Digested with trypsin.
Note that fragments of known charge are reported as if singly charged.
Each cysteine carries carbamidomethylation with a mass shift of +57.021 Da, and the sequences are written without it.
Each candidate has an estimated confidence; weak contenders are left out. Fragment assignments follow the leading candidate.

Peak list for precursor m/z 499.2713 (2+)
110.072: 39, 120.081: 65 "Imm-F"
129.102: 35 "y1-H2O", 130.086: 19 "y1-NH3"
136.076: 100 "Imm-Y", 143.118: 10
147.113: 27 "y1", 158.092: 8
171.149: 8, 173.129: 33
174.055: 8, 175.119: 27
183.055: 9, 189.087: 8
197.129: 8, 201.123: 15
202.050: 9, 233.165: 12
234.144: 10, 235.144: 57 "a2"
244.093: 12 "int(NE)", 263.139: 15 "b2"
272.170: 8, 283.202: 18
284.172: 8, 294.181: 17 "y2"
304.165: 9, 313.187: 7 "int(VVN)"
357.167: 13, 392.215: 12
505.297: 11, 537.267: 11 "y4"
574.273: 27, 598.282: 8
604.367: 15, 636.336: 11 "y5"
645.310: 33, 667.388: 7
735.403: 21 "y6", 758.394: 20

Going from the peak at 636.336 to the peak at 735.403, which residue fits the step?
Spacing 99.067 -> valine (V), residue mass 99.068.

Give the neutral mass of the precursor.
The calculation (m/z − 1.00728) × 2 returns 996.528 Da.

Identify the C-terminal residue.
Residue: lysine (K).

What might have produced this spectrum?
  YVVVNEFK	almost certain, 98%

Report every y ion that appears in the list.
y1, y2, y4, y5 and y6.

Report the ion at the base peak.
At m/z 136.076: Imm-Y, corresponding to the immonium ion of tyrosine.